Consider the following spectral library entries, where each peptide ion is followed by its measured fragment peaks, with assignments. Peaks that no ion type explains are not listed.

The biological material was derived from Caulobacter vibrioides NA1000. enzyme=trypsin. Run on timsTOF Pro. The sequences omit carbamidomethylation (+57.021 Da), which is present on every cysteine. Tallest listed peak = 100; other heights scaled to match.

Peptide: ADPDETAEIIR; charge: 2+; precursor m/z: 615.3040
213.088 3 int. DP
245.076 1 int. DE
288.202 1 y2+
342.129 4 int. PDE
401.288 2 y3+
443.176 3 int. PDET
528.192 2 b5+
530.329 5 y4+
601.367 8 y5+
629.245 2 b6+
702.415 14 y6+
831.461 11 y7+
946.484 17 y8+
1025.527 9 y9-H2O+
1043.537 100 y9+
Reliability: 0.99